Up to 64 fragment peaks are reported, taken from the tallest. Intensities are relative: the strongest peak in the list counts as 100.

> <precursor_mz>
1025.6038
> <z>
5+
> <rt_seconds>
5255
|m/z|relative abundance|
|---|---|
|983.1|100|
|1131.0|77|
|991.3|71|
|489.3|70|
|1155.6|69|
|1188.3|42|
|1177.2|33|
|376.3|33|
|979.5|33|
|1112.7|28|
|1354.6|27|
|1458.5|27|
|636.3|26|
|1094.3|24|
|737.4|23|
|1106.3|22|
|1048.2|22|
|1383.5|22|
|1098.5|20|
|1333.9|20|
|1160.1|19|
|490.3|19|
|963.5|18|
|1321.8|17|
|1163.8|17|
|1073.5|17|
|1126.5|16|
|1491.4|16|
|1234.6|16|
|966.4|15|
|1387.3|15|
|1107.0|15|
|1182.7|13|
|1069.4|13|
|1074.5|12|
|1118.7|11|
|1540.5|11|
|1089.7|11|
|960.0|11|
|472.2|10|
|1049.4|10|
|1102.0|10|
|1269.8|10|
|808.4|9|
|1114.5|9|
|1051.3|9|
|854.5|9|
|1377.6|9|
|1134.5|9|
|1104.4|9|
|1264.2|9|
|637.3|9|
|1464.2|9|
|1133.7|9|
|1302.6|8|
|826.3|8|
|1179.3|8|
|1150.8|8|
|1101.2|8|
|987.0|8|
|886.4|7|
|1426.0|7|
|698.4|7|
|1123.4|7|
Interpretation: (tmt)-QNPEQS(ph)ADEDAEK(tmt)NEEDSEGS(ph)S(ph)DEDEDEDGVS(ph)AATFLK(tmt)
Match confidence: 0.25
Alternatives: (tmt)-QNPEQS(ph)ADEDAEK(tmt)NEEDS(ph)EGSS(ph)DEDEDEDGVS(ph)AATFLK(tmt) (0.20); (tmt)-QNPEQS(ph)ADEDAEK(tmt)NEEDS(ph)EGS(ph)SDEDEDEDGVS(ph)AATFLK(tmt) (0.20); (tmt)-QNPEQS(ph)ADEDAEK(tmt)NEEDS(ph)EGS(ph)S(ph)DEDEDEDGVSAATFLK(tmt) (0.15); none of these (0.20)
Localization is not certain.
Measured neutral mass: 5122.983 Da
Assignments, taking the likeliest candidate: 991.3 [b13++], 489.3 [y2+], 1177.2 [b16++], 376.3 [y1+], 1112.7 [b15++], 636.3 [y3+], 737.4 [y4+], 1048.2 [b14++], 490.3 [y2+ isotope], 1234.6 [b17++ or y28+++], 966.4 [b7-H3PO4+], 472.2 [b2+], 808.4 [y5+ or b5-H2O+], 854.5 [y14-H3PO4++], 637.3 [y3+ isotope], 826.3 [b5+], 1179.3 [b8+], 698.4 [b4+]

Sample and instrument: Source species: Homo sapiens. The sample: strain: HEK293T; material: cells; extract: phosphopeptide enrichment (Fe-NTA); fraction: 3. The enzyme used for digestion was trypsin. Instrument and fragmentation method: Orbitrap Fusion Lumos, CID. MS2 resolution: low (0.5 m/z tolerance).